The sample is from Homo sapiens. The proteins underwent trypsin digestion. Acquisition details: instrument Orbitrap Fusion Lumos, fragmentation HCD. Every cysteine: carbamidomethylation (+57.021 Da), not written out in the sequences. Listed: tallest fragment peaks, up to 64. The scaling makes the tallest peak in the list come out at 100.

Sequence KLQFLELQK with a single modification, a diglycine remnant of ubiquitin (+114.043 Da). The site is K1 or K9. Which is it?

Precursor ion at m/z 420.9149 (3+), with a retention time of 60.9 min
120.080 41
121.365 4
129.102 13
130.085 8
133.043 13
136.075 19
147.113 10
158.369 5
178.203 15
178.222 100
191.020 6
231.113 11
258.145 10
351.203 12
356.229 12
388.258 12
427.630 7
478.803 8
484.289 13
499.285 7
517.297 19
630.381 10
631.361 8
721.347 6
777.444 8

With the modification on K1 there is a fit to y3 at 388.258, b3 at 484.289 and y4 at 517.297; with it on K9 there is not. Site = K1; peptide = K[GG]LQFLELQK.

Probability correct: 99%
Fragment assignments:
| m/z | ion |
|---|---|
| 120.080 | imm F |
| 129.102 | y1-H2O |
| 130.085 | y1-NH3 |
| 147.113 | y1 |
| 258.145 | y2-NH3 |
| 356.229 | b2 |
| 388.258 | y3 |
| 484.289 | b3 |
| 499.285 | y4-H2O |
| 517.297 | y4 |
| 630.381 | y5 |
| 631.361 | b4 |
| 777.444 | y6 |